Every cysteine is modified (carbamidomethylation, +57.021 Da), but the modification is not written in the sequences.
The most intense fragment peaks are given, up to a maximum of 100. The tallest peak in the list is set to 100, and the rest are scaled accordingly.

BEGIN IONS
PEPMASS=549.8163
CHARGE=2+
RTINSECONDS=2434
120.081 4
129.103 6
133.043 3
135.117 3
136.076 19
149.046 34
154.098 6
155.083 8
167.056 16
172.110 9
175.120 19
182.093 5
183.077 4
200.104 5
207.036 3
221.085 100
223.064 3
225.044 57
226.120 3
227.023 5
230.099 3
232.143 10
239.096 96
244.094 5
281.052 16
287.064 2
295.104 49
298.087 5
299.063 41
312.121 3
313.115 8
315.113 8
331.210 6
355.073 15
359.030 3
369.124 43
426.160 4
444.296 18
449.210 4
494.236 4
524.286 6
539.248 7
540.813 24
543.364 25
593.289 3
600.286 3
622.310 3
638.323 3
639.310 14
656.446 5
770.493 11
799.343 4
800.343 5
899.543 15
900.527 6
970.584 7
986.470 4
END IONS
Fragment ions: 543.36 y5, 540.81 parent-H2O++, 175.12 y1, 444.30 y4, 899.54 y8, 770.49 y7, 232.14 y2, 172.11 a2, 539.25 b5-NH3, 331.21 y3, 200.10 b2, 656.45 y6, 182.09 b2-H2O, 183.08 b2-NH3, 426.16 b4-NH3, 312.12 b3-NH3, 638.32 b6-NH3
Assignment: QAENIVLVGR
Estimated confidence: very high
Calculated monoisotopic mass: 1097.6193 Da | Precursor mass error: -1.1 ppm | Explained intensity: 22% | Cleavages seen: 8 of 9 | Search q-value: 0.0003 | Protein's organism: Arabidopsis thaliana | Neutral mass: 1097.618 Da | Order not fixed by the main ion series: Q1-A2

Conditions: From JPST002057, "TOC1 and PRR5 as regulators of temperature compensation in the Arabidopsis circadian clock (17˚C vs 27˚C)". The sample originates from Arabidopsis thaliana. Proteolysis was carried out with trypsin. Instrument: Orbitrap Exploris 480, HCD.